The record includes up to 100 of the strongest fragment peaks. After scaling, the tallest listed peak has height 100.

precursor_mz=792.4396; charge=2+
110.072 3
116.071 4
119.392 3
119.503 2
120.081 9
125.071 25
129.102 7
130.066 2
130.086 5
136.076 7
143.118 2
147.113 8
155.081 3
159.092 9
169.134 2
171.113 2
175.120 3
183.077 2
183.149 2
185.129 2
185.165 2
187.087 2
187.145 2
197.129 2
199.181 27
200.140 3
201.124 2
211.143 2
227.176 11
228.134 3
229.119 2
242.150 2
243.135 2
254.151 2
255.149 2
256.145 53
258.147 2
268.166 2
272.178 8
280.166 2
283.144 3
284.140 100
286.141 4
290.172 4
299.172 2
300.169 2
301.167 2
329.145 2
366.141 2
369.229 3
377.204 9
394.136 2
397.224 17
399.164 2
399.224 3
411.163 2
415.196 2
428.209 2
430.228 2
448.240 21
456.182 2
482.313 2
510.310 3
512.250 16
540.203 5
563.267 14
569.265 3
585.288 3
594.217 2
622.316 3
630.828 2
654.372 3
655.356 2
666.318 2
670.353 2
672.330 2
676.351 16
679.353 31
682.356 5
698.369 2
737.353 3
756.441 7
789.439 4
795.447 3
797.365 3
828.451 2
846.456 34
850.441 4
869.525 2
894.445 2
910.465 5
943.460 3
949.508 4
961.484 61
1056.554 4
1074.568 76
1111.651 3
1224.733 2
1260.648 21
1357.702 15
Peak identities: 284.140 = internal-PW; 1074.568 = y10; 961.484 = y9; 256.145 = internal-PW-28; 846.456 = y8; 679.353 = y12^2; 199.181 = a2; 448.240 = y4; 1260.648 = y11; 397.224 = internal-LPW; 676.351 = y6; 512.250 = internal-PWID; 1357.702 = y12; 563.267 = y5; 227.176 = b2; 159.092 = Imm-W; 377.204 = y3; 147.113 = y1; 272.178 = internal-WI-28; 129.102 = y1-18; 682.356 = internal-PWIDGL; 130.086 = y1-17; 789.439 = y7; 286.141 = internal-IDG; 290.172 = y2; 1056.554 = y10-18; 795.447 = b7; 399.224 = internal-IDGL; 622.316 = y11-17^2; 510.310 = b4; 670.353 = y12-18^2; 229.119 = internal-ID; 300.169 = internal-WI; 201.124 = internal-ID-28; 430.228 = y4-18; 183.149 = internal-LP-28; 143.118 = internal-GL-28; 415.196 = internal-WID; 171.113 = internal-GL; 211.143 = internal-LP; 828.451 = y8-18; 482.313 = a4; 630.828 = y11^2
Matches: {"LLPWIDGLLDASE[+14.0157]K": 0.90}
Modified residues: methylation on E13; Formula: C74H118N16O22; Theoretical neutral mass: 1582.8607 Da; Intensity explained: 78%; Bond coverage: 12 of 13; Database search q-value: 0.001; Measured neutral mass: 1582.865 Da; Order taken from the database: none

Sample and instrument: The sample material stems from Maribacter sp. MAR_2009_72. Sample details: strain: MAR_2009_72 (DSM 29384); material: cells; medium: HaHa_100V with 0.3 g/L casamino acids; treatment: galactose; dose: 2 g/L; time: harvest at OD600 0.25. Peptides were produced with trypsin as the protease. The instrument was Q Exactive HF, and the fragmentation method was HCD.